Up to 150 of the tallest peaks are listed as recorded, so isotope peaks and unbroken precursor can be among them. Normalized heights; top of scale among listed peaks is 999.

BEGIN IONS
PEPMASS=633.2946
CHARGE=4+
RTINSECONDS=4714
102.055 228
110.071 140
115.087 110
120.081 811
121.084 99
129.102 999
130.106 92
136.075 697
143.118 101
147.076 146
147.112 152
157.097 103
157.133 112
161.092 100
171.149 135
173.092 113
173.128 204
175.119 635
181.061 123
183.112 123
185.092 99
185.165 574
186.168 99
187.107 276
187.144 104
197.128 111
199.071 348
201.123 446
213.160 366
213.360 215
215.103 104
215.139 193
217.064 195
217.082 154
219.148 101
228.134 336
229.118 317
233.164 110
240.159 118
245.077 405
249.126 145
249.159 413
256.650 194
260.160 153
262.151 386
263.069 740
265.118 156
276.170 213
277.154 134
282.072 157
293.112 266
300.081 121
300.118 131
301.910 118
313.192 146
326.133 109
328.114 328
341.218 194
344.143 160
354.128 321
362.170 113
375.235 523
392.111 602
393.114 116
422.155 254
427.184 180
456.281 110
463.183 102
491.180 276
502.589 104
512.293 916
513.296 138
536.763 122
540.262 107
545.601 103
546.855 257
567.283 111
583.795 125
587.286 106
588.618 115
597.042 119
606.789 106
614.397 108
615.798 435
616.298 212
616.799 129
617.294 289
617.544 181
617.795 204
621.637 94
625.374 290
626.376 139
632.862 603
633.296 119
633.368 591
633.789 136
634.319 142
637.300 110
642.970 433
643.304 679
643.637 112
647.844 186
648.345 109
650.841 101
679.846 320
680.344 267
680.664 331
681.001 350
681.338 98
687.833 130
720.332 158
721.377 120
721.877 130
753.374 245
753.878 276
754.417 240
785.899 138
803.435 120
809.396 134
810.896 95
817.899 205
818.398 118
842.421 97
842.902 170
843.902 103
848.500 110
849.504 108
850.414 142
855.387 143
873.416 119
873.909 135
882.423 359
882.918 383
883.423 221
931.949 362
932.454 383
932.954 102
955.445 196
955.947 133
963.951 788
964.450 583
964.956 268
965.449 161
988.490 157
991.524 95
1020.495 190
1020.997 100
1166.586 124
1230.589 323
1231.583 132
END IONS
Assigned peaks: y1 at 175.12 | y2 at 262.15 | y3 at 375.24 | y4 at 512.29 | y4++ at 256.65 | y5 at 625.37 | y5++ at 313.19 | y6 at 754.42 | y9++ at 536.76 | y10++ at 587.29 | y11 at 1230.59 | y11++ at 615.80 | y12++ at 679.85 | y13++ at 753.37 | y13+++ at 502.59 | y14++ at 817.90 | y14+++ at 545.60 | y15++ at 882.42 | y15+++ at 588.62 | y16++ at 963.95 | y16+++ at 642.97 | y17++ at 1020.50 | y17+++ at 680.66 | b2 at 263.07 | b3 at 392.11 | b4 at 491.18 | y11-CH4SO at 1166.59 | y11-CH4SO++ at 583.80 | y11-H2O++ at 606.79 | y12-CH4SO++ at 647.84 | y13-CH4SO++ at 721.38 | y14-CH4SO++ at 785.90 | y15-H2O++ at 873.42 | y16-CH4SO++ at 931.95 | y16-NH3++ at 955.45 | y17-CH4SO++ at 988.49 | b2-CH4SO at 199.07 | b3-CH4SO at 328.11 | b4-CH4SO at 427.18 | b5-CH4SO at 540.26 | a4 at 463.18 | precursor-CH4SO++++ at 617.29 | precursor++++ at 633.30 | internal LS-CO at 173.13 | internal LS-H2O at 183.11 | internal VI-CO at 185.17 | internal LS at 201.12 | internal VI at 213.16 | internal DE-CO at 217.08 | internal EV at 229.12 | internal DE at 245.08 | internal IY-CO at 249.16 | internal YE-CO at 265.12 | internal FK at 276.17 | internal IY at 277.15 | internal YE at 293.11 | internal DEV-H2O at 326.13 | internal DEV at 344.14 | internal YEE at 422.16 | imm(E) at 102.06 | imm(H) at 110.07 | imm(F) at 120.08 | imm(Y) at 136.08 | imm(F) M+1 at 121.08 | internal VI-CO M+1 at 186.17 | b3 M+1 at 393.11 | y4 M+1 at 513.30 | y11++ M+1 at 616.30 | y11++ M+2 at 616.80 | precursor-CH4SO++++ M+1 at 617.54 | precursor-CH4SO++++ M+2 at 617.80 | y5 M+1 at 626.38 | y16+++ M+1 at 643.30 | y16+++ M+2 at 643.64 | y12-CH4SO++ M+1 at 648.35 | y12++ M+1 at 680.34 | y17+++ M+1 at 681.00 | y17+++ M+2 at 681.34 | y13-CH4SO++ M+1 at 721.88 | y13++ M+1 at 753.88 | y14++ M+1 at 818.40 | y15++ M+1 at 882.92 | y15++ M+2 at 883.42 | y16-CH4SO++ M+1 at 932.45 | y16-CH4SO++ M+2 at 932.95 | y16-NH3++ M+1 at 955.95 | y16++ M+1 at 964.45 | y16++ M+2 at 964.96 | y16++ M+3 at 965.45 | y17++ M+1 at 1021.00 | y11 M+1 at 1231.58
ID: M[+15.9949]DEVIYEEFKGTGNM[+15.9949]ELHLSR
Reliability: very high
PTMs: oxidation on M1 and oxidation on M15
Molecular formula: C108H168N28O38S2
Calculated mass: 2529.1516 Da
Precursor mass error: -0.9 ppm
Explained intensity: 71%
Order not fixed by the main ion series: M1-D2, G13-M15

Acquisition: Digestion: trypsin. Spectrometer: Q Exactive HF.